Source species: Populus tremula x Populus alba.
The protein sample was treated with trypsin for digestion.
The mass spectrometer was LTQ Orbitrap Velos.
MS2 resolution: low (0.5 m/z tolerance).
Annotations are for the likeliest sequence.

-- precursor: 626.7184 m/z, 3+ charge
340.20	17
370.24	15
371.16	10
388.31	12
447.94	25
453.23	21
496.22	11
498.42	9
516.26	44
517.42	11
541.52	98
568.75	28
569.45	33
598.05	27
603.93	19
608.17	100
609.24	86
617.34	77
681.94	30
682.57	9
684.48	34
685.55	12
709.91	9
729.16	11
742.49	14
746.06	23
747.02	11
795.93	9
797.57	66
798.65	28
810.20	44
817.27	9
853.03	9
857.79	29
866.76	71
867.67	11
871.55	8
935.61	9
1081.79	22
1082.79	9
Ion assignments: y3-H2O at 370.24 | y3 at 388.31 | b8(2+) at 447.94 | y4-H2O at 498.42 | y4 at 516.26 | y4 iso1 at 517.42 | y9(2+) at 541.52 | b10(2+) at 568.75 | y10(2+) at 598.05 | b12(2+) at 681.94 | b6 at 684.48 | b6 iso1 at 685.55 | y6 at 742.49 | b13(2+) at 746.06 | b7 at 797.57 | b7 iso1 at 798.65 | b14(2+) at 810.20 | b15-H2O(2+) at 857.79 | b15(2+) at 866.76 | y7 at 871.55 | y9 at 1081.79 | y9 iso1 at 1082.79
Peptide call: RIESVVLPLELLQQLK
Conf.: 99%
Not ruled out: none
Calculated monoisotopic mass: 1877.1350 Da | Mass error: -0.9 ppm | Explained intensity: 59% | Bonds covered: 9 of 15 | Neutral mass: 1877.133 Da